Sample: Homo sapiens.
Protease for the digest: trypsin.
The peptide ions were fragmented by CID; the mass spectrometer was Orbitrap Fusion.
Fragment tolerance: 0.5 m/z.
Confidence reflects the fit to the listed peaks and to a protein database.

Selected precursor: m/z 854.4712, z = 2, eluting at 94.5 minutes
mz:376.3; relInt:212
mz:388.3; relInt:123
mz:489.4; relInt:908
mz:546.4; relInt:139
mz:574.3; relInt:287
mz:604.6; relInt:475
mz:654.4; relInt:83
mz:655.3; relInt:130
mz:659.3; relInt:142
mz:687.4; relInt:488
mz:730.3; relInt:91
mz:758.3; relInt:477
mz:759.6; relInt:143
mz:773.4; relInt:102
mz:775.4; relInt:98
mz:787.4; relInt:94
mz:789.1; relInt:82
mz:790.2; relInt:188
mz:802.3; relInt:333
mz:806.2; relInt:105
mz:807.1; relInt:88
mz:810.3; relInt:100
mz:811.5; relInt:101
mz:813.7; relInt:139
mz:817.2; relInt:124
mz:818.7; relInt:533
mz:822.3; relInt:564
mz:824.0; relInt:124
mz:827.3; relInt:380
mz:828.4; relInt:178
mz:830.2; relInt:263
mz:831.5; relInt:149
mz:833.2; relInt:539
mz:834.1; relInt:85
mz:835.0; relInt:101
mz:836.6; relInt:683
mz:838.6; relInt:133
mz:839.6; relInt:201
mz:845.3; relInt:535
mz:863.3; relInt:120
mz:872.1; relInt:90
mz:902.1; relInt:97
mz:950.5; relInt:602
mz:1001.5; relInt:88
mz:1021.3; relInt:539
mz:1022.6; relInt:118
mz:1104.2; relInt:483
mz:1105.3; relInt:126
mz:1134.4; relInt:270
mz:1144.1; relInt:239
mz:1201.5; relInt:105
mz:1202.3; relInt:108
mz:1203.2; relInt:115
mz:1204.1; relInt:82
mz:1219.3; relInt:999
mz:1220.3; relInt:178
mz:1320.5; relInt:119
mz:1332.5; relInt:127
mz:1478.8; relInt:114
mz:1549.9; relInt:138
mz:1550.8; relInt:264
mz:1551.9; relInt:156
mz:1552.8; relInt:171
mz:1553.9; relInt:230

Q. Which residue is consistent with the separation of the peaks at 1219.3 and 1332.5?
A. A residue mass of 113.1, that of leucine or isoleucine (L/I), matches the observed gap of 113.2.

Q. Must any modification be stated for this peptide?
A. Yep: a TMT 6/10/11-plex tag on the N-terminus and a TMT 6/10/11-plex tag on K12.

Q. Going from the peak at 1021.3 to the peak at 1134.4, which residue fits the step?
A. gap=113.1; residue=leucine or isoleucine (L/I); residue mass=113.1

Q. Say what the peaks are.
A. 376.3 is y1, 489.4 is y2, 604.6 is y3, 806.2 is y5, 863.3 is y6, 950.5 is y7, 1021.3 is y8, 1134.4 is y9, 1320.5 is y10, 388.3 is b2, 574.3 is b3, 687.4 is b4, 758.3 is b5, 1104.2 is b9, 1219.3 is b10, 1332.5 is b11, 1201.5 is b10-H2O, 546.4 is a3, 659.3 is a4, 730.3 is a5, 1105.3 is b9 M+1, 1220.3 is b10 M+1

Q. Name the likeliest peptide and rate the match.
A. [TMT6plex]-GTWLASGSDDLK[TMT6plex]
How sure: confident
Alternatives: nothing close

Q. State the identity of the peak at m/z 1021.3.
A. The peak at m/z 1021.3 is the ion y8, which here means the last 8 residues (ASGSDDLK), charge 1+.